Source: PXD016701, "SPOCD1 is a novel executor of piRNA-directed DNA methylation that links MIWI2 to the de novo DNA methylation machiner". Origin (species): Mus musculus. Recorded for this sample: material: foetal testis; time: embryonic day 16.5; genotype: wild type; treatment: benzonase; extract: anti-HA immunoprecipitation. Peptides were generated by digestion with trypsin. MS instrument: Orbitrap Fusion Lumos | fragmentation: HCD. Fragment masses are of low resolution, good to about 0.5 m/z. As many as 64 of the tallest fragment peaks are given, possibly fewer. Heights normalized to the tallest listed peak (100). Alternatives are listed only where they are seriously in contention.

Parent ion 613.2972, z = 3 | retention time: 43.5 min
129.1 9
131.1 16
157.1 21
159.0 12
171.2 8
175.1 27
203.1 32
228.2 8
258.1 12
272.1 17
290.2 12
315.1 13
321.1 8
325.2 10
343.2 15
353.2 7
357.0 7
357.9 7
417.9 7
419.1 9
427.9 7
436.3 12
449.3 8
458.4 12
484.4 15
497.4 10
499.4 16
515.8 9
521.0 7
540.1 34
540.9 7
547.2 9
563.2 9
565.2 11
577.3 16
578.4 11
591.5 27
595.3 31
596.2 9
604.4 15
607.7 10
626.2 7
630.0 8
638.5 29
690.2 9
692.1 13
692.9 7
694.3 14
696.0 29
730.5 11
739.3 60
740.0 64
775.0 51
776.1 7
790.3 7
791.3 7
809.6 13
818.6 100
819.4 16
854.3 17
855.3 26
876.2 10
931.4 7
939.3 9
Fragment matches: {"y3 +SSK": 321.1, "y4 +Q": 449.3, "y5 +Q": 577.3, "y6 +I": 690.2, "y8 +IK": 931.4, "y10²⁺ +QE": 595.3, "y11²⁺ +S": 638.5, "y13²⁺ +SD": 739.3, "y14²⁺ +A": 775.0, "y16²⁺ +DS": 876.2, "b2 +SD": 203.1, "b3 +S": 290.2, "b6 +ASD": 563.2, "y1-H2O": 129.1, "b3-H2O": 272.1, "b4-H2O": 343.2, "a2": 175.1, "y7 or y15²⁺": 818.6, "p-H2O³⁺": 607.7}
Putative peptide: SDSASDSQEIKIQQSSK (very high, 99%)
Calculated monoisotopic mass: 1836.8701 Da
Mass error: -0.2 ppm
Share of listed intensity explained: 43%
Cleavages seen: 11 of 16
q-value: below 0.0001